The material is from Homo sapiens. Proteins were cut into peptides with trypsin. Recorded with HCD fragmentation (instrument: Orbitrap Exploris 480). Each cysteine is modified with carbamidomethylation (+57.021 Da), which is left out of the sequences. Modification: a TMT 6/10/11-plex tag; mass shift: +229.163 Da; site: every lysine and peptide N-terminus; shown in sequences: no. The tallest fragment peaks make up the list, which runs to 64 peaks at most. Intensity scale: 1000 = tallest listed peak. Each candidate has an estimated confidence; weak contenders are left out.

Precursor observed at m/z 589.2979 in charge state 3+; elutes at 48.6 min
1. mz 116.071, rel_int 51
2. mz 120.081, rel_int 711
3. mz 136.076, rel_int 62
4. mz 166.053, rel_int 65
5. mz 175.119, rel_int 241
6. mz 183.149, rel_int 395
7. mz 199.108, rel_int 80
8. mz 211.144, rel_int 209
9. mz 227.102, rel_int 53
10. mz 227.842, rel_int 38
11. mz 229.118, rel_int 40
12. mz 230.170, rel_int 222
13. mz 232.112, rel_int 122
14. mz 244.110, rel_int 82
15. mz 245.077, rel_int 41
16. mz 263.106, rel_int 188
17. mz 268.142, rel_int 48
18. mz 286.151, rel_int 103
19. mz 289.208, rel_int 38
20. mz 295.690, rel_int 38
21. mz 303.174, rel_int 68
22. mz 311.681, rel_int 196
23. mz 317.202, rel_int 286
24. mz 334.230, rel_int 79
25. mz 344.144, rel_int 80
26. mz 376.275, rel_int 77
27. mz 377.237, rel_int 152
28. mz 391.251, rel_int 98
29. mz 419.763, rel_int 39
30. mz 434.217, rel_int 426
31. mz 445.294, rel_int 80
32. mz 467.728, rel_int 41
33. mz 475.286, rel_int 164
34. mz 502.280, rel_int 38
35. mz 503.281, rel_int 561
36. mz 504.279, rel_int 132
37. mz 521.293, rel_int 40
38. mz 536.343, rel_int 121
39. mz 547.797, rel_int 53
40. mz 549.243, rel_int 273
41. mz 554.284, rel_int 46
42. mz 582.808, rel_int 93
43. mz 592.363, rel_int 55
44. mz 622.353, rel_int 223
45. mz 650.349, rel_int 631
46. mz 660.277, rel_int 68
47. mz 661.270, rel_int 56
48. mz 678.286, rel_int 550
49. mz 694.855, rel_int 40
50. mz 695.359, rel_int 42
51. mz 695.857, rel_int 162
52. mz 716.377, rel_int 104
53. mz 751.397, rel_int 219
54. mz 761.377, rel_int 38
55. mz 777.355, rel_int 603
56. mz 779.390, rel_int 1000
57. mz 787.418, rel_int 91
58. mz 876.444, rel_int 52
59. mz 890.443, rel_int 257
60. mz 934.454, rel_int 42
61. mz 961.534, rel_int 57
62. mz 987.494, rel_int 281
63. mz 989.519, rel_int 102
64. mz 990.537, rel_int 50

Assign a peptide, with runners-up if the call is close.
SWFEPLVEDMQR
Certainty: 99%

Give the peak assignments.
120.081	imm(F)
175.119	y1
183.149	int(PL-CO)
199.108	int(EP-CO)
211.144	int(PL)
227.102	int(EP)
229.118	int(VE)
230.170	cleaved tag
245.077	int(ED)
286.151	y2-NH3
289.208	a1
303.174	y2
317.202	b1
344.144	int(VED)
434.217	y3
475.286	a2
503.281	b2
549.243	y4
554.284	int(PLVED)
622.353	a3
650.349	b3
660.277	y5-H2O
678.286	y5
751.397	a4
761.377	b4-H2O
777.355	y6
779.390	b4
876.444	b5
890.443	y7
961.534	a6
987.494	y8
989.519	b6

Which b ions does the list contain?
b1, b2, b3, b4, b5 and b6.